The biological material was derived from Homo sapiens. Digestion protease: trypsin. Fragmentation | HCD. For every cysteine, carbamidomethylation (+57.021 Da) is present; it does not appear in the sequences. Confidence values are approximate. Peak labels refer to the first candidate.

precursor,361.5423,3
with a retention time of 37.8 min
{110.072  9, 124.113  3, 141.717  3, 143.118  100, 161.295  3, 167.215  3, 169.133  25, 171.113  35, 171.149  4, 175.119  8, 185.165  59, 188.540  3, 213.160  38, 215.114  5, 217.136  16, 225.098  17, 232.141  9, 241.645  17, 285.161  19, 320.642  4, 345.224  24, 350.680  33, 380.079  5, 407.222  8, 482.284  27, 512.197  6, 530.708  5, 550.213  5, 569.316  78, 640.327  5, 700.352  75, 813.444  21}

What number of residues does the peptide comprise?
It contains 10 residues.

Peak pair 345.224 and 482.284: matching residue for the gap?
The separation is 137.060, consistent with histidine (H) at residue mass 137.059.

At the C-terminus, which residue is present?
R (arginine).

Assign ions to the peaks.
143.118 a2 | 569.316 y5 | 700.352 y6 | 185.165 int(VL-CO) | 213.160 int(VL) | 171.113 b2 | 350.680 y6²⁺ | 482.284 y4 | 345.224 y3 | 813.444 y7 | 285.161 y5²⁺ | 241.645 y4²⁺ | 225.098 int(SH) | 232.141 y2 | 110.072 immonium H | 407.222 y7²⁺ | 175.119 y1 | 215.114 y2-NH3

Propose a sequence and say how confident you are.
AVVLMSHLGR (99%)

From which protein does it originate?
Phosphoglycerate kinase 2 (PGK2, P07205), residues 57 to 66.